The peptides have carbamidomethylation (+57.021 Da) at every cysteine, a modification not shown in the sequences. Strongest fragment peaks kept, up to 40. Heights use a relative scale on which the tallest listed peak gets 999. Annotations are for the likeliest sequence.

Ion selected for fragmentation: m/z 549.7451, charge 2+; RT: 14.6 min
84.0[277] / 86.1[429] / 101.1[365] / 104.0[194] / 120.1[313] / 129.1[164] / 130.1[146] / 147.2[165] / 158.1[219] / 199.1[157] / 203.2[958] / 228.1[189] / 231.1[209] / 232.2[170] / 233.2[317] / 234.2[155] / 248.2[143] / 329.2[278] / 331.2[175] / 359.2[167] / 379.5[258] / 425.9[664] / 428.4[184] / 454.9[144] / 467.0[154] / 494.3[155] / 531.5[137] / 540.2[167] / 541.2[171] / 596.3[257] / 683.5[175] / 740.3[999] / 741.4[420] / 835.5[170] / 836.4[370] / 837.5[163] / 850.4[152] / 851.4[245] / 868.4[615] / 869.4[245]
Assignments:
379.5 → y3
596.3 → y5
683.5 → y6
740.3 → y7
868.4 → y8
231.1 → b2
359.2 → b3
158.1 → y1-NH3
851.4 → y8-NH3
203.2 → a2
331.2 → a3
850.4 → b8-NH3 or y8-H2O
120.1 → immonium F
741.4 → y7 M+1
869.4 → y8 M+1
Peptide call: MVQGSGCFGR [almost certain]
Modifications: only the fixed ones | Precursor mass error: +0.9 ppm | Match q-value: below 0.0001 | Organism: Homo sapiens

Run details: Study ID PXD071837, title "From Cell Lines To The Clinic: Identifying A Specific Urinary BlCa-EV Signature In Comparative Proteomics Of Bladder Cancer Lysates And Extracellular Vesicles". The sample analysed here came from Homo sapiens. Proteolysis: trypsin. Fragment spectra were generated by HCD and measured on Orbitrap Eclipse. MS2 resolution: low (0.5 m/z tolerance).